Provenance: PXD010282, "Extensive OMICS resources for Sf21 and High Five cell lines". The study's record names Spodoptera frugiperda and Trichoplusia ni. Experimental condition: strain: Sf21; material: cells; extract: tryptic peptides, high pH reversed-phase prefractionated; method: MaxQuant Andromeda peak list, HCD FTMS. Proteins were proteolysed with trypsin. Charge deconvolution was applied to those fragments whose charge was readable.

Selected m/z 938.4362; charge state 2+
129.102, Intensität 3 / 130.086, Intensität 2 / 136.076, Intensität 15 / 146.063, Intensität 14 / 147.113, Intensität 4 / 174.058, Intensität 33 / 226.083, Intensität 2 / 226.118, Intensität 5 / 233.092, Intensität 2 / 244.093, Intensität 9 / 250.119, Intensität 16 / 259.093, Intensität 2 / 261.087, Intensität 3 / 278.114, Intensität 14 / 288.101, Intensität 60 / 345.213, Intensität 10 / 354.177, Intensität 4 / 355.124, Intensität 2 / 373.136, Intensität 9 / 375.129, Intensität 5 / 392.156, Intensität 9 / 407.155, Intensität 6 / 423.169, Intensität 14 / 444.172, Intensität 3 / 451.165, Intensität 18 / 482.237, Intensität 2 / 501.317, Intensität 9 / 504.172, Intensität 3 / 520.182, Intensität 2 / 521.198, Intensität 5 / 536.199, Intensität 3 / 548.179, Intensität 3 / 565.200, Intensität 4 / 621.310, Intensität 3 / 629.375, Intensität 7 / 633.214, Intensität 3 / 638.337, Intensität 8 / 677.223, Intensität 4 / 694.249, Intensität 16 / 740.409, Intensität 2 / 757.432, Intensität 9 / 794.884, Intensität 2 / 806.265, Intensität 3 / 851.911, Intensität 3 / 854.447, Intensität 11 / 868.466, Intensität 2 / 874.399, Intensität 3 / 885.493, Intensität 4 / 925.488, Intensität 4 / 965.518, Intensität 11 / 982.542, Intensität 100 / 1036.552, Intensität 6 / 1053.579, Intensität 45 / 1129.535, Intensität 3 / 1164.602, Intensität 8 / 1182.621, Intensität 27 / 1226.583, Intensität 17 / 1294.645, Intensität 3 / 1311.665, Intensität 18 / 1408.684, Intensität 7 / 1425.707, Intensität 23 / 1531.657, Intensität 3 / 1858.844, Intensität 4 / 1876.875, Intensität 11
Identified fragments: 147.113 = y1 +K | 345.213 = y3 +PT | 501.317 = y4 +R | 629.375 = y5 +Q | 757.432 = y6 +Q | 885.493 = y7 +Q | 982.542 = y8 +P | 1053.579 = y9 +A | 1182.621 = y10 +E | 1311.665 = y11 +E | 1425.707 = y12 +N | 794.884 = y13^2 +Y | 851.911 = y14^2 +N | 174.058 = b1 +(+42.01)-M | 288.101 = b2 +N | 451.165 = b3 +Y | 694.249 = b5 +NE | 1531.657 = b12 | 129.102 = y1-H2O | 130.086 = y1-NH3 | 740.409 = y6-NH3 | 868.466 = y7-NH3 | 965.518 = y8-NH3 | 1036.552 = y9-NH3 | 1164.602 = y10-H2O | 1294.645 = y11-NH3 | 1408.684 = y12-NH3 | 548.179 = b4-NH3 | 677.223 = b5-NH3 | 806.265 = b6-NH3 | 146.063 = a1 | 423.169 = a3 | 226.083 = internal NE-H2O | 226.118 = internal PQ | 244.093 = internal NE | 250.119 = internal NY-CO | 259.093 = internal EE | 278.114 = internal NY | 354.177 = internal PQQ | 355.124 = internal NEE-H2O | 373.136 = internal NEE | 392.156 = internal NYN | 407.155 = internal YNE | 444.172 = internal NEEA | 482.237 = internal PQQQ | 521.198 = internal NYNE | 536.199 = internal YNEE | 638.337 = internal PQQQR | 136.076 = Y immonium
Putative IDs:
- (+42.01)-MNYNEEAPQQQRPTK	99%
Formula: C78H122N24O28S | Calculated mass: 1874.8581 Da | Cleavages seen: 13 of 14 | Protein: SFRICE_012568 (LOC118273035, A0A2H1WNT9) | Protein's organism: Spodoptera frugiperda | Measured neutral mass: 1874.858 Da